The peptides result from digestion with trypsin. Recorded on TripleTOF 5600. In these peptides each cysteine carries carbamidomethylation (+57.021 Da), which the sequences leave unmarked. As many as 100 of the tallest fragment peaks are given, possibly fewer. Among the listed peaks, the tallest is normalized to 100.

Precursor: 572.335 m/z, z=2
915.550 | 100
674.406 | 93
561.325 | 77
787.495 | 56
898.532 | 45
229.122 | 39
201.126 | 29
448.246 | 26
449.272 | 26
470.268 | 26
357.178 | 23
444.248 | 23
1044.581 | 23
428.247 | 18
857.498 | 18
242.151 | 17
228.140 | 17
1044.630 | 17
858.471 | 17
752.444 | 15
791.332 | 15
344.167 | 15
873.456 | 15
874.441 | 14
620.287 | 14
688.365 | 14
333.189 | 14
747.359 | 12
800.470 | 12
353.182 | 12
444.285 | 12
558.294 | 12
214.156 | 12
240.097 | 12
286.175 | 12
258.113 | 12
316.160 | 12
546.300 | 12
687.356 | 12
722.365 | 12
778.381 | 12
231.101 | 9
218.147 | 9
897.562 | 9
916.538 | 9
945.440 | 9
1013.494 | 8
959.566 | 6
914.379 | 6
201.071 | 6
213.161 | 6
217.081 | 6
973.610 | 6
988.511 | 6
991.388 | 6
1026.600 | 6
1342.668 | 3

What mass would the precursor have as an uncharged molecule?
Result 1142.655 Da; calc: (m/z − 1.00728) × 2.

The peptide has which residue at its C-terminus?
Lysine (K).

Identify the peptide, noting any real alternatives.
{"VEQLIIDSVK": 0.99}

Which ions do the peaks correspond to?
201.126 (a2); 214.156 (int(QL-CO)); 229.122 (b2); 242.151 (int(QL)); 357.178 (b3); 448.246 (y4); 449.272 (y8-H2O++); 470.268 (b4); 561.325 (y5); 674.406 (y6); 787.495 (y7); 898.532 (y8-NH3); 915.550 (y8); 1026.600 (y9-H2O); 1044.581 (y9)

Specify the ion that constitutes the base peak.
m/z 915.550: y8, the last 8 residues (QLIIDSVK), charge 1+.

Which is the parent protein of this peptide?
Inositol-1-monophosphatase (impa1, A0A8L0DRF8), residues 91 to 100 (shared; other genes: 1).